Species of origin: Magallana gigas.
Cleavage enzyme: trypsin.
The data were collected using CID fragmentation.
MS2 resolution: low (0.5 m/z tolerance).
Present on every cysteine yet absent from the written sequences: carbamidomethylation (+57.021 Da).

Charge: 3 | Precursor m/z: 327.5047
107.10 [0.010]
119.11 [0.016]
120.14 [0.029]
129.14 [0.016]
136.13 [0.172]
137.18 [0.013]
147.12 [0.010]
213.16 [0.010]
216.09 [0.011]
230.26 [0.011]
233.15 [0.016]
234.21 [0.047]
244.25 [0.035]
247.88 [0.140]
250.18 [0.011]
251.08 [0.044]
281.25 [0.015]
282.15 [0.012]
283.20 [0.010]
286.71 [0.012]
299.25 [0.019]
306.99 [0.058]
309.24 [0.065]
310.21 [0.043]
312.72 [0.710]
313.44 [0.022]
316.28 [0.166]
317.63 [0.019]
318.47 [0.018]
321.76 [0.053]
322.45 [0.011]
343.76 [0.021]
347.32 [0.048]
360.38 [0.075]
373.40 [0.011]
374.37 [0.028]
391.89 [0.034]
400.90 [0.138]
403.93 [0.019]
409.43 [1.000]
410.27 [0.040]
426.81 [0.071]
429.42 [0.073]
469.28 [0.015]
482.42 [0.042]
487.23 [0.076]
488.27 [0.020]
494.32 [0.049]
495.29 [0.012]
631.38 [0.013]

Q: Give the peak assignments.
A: 234.21: y2 +SK, 347.32: y3 +L, 494.32: y4 +F, 247.88: y4++, 316.28: y5++ +H, 409.43: y6++ +W, 487.23: b3 +YWH, 244.25: b3++, 374.37: b5++ +FL, 120.14: Imm-F, 136.13: Imm-Y, 488.27: b3 isotope, 495.29: y4 isotope

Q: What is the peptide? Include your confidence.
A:
1. YWHFLSK | 0.99

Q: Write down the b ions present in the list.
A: b3 and b5.

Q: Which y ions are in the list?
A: y2, y3, y4, y5 and y6.

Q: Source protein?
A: Ubiquinone biosynthesis protein COQ4 homolog, mitochondrial (A0A8W8L859), residues 151 to 157; it is shared, with other genes numbering 3.